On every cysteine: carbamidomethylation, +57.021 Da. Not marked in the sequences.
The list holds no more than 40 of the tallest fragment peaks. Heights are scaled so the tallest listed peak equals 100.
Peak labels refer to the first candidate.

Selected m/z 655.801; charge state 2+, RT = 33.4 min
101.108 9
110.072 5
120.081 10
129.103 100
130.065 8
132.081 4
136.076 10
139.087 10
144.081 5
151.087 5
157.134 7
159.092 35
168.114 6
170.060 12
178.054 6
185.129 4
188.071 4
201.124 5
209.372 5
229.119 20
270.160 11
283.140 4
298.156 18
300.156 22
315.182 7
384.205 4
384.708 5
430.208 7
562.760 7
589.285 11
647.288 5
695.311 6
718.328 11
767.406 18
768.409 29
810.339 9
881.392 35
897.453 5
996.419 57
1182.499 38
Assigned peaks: y4 (589.285); y5 +E (718.328); y6 +Y (881.392); y7 +D (996.419); y8 +W (1182.499); b2 +KW (315.182); b3 +D (430.208); b2-17 (298.156); a1 (101.108); prec-17^2 (647.288); immonium Y (136.076); immonium W (159.092)
ID: KWDYENNRW
Estimated confidence: very strong, 99%
Modifications: none; Chemical formula: C60H79N17O17; Calculated monoisotopic mass: 1309.5840 Da; Matched intensity: 42%; Backbone bonds with an ion: 5 of 8; Neutral mass: 1309.587 Da; Order taken from the database: N6-W9

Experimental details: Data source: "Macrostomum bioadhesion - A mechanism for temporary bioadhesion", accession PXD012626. Origin (species): Macrostomum lignano. The sample: strain: DV1; material: tail tissue; extract: deglycosylated. The digesting enzyme was Lys-N. Precursors were fragmented using HCD; instrument: Q Exactive.